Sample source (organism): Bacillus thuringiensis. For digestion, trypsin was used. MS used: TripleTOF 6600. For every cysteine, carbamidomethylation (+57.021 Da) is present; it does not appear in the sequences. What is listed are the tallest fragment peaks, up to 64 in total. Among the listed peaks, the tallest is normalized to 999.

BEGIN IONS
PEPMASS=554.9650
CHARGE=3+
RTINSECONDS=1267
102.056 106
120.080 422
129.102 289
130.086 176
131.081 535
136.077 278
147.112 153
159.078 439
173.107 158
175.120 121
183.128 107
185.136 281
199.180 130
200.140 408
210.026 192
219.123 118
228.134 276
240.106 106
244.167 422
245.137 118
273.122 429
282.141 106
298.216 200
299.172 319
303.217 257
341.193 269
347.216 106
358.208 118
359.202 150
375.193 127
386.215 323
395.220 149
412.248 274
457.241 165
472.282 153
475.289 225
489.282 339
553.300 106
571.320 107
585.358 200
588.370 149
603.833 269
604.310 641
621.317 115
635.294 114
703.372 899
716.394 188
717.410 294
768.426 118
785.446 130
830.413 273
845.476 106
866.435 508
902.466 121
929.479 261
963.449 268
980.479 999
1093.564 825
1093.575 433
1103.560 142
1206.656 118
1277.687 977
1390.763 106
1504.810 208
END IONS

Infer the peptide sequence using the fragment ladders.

A neutral mass of 1661.873 Da follows from the precursor at m/z 554.9650 with charge 3+.

Stepping through the y ions from the C-terminus, beginning from water plus a proton (19.018):
y1 175.120: +156.102 = R
y2 303.217: +128.097 = K
y 489.282: +186.065 = possibly W, or A + D, or E + G (order not shown)
y 604.310: +115.028 = D
y 703.372: +99.062 = V
y 866.435: +163.063 = Y
y 980.479: +114.044 = N
y 1093.564: +113.085 = L/I
y 1206.656: +113.092 = L/I
y 1277.687: +71.031 = A
y 1390.763: +113.076 = L/I
y 1504.810: +114.047 = N
Difference between MH+ and the last y ion: 158.07 = possibly A + S, or G + T (order not shown)

In the b series, reading runs from the N-terminus and begins at a proton (1.007):
b2 159.078: +158.071 = possibly A + S, or G + T (order not shown)
b3 273.122: +114.044 = N
b5 457.241: +184.119 = possibly A + L/I (order not shown)

Putting the steps together: {158.071}NLALLNYVD{186.065}KR. This is not a full sequence. Read L as L or I.

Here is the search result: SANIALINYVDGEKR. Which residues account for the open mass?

158.071: SA, 158.069 by calculation
186.065: GE, 186.064 by calculation
Calculated mass 1661.874 Da; observed 1661.873 Da.

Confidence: confident
Matched peaks:
imm E: 102.056
a2: 131.081
imm Y: 136.077
b2: 159.078
y1: 175.120
NI-CO internal: 200.140
NI internal: 228.134
b3: 273.122
IAL internal: 298.216
ANI internal: 299.172
y2: 303.217
b5: 457.241
y4: 489.282
b6-NH3: 553.300
y10^2: 603.833
y5: 604.310
y6: 703.372
y7: 866.435
y8-NH3: 963.449
y8: 980.479
y9: 1093.564
y10: 1206.656
y11: 1277.687
y12: 1390.763
y13: 1504.810